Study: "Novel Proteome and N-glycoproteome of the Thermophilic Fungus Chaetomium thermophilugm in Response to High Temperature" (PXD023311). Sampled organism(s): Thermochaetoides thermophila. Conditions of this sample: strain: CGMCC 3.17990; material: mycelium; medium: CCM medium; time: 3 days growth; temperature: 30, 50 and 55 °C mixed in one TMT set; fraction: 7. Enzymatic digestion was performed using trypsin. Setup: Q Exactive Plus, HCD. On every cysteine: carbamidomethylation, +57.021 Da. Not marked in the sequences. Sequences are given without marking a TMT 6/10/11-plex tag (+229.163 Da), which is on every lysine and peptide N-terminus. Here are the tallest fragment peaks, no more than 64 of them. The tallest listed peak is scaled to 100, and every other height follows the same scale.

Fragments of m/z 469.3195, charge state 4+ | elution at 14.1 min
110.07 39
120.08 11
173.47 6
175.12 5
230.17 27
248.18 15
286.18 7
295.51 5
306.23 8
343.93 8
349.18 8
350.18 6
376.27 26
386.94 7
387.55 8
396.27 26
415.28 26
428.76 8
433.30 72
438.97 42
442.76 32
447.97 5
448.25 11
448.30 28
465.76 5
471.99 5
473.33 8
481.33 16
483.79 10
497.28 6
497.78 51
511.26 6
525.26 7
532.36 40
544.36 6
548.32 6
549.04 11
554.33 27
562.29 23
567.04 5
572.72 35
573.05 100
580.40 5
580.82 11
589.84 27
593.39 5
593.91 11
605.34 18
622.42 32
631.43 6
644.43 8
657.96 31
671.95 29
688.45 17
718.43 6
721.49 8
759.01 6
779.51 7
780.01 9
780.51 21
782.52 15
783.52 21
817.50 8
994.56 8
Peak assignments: 376.27 is y1, 433.30 is y2, 532.36 is y3, 631.43 is y4, 688.45 is y5, 817.50 is y6, 644.43 is y8^2, 593.91 is b4^2, 396.27 is b4^3, 622.42 is b5^2, 415.28 is b5^3, 671.95 is b6^2, 448.30 is b6^3, 721.49 is b7^2, 481.33 is b7^3, 230.17 is intact tag
Best match: KKIEGVVGK 99%
Molecular formula: C75[13C]16H160N16[15N]4O20 | Precursor error: -2.5 ppm | Bond coverage: 7 of 8 | Protein: Nucleoporin POM152 (POM152, G0SB44) | Position in protein: 920-928 | Measured neutral mass: 1873.249 Da | Residues whose order the peaks leave open: K2-I3